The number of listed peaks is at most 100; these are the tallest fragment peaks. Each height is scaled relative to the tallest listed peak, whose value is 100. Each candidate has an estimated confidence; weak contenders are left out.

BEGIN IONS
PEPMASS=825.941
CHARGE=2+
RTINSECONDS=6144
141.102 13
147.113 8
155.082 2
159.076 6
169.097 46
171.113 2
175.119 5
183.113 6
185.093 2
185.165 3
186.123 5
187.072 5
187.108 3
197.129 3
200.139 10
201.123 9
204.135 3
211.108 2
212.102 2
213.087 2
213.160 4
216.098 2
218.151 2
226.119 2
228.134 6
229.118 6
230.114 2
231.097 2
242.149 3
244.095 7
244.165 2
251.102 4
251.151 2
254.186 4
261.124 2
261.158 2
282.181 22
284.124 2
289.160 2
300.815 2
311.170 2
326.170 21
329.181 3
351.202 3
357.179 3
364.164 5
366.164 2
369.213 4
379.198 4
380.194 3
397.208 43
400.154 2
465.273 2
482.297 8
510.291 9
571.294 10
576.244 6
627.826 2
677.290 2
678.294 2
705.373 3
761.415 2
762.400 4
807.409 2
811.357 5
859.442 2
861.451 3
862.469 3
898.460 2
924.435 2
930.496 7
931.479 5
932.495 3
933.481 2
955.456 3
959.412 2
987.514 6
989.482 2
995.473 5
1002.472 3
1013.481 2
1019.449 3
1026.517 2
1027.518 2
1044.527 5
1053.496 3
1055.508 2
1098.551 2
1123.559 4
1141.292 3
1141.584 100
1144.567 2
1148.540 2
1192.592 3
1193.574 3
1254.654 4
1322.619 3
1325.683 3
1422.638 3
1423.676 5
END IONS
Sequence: DLPALPGGPAGSTGELAK (confidence 99%)
Calculated monoisotopic mass: 1649.8625 Da | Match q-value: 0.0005 | Source protein: Endonuclease (Endog, A6JTV7) | Protein positions: 46-63 | Taxon: Rattus norvegicus | Specificity: one end was not made by the enzyme
Identified fragments: 141.102 [int. PA-CO], 147.113 [y1], 155.082 [int. PG], 159.076 [int. TG], 169.097 [int. PA], 187.072 [int. GE], 200.139 [y2-H2O], 201.123 [a2], 211.108 [b2-H2O], 212.102 [int. PGG], 216.098 [int. AGS], 218.151 [y2], 226.119 [int. GPA], 229.118 [b2], 282.181 [int. LPA], 326.170 [b3], 369.213 [a4], 379.198 [b4-H2O], 380.194 [int. PGGPA], 397.208 [b4], 482.297 [a5], 510.291 [b5], 571.294 [y13^2], 627.826 [y14^2], 705.373 [y7], 762.400 [y8], 930.496 [y10], 987.514 [y11], 1026.517 [y12-H2O], 1027.518 [y12-NH3], 1044.527 [y12], 1123.559 [y13-H2O], 1141.584 [y13], 1254.654 [y14], 1325.683 [y15]

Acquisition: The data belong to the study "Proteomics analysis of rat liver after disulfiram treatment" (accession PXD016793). The biological source of the sample is Rattus norvegicus. The study asks how long-term dietary disulfiram changes the liver proteome in relation to its anti-obesity effects. Male Sprague-Dawley rats were fed standard diet alone or supplemented with a low or high dose of disulfiram for 12 weeks (8 per group). Livers were analysed by label-free proteomics. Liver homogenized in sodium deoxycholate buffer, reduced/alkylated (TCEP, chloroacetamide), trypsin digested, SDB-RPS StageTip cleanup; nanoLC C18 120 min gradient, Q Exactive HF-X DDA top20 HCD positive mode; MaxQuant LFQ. Cleavage enzyme: trypsin. Fragmentation | HCD.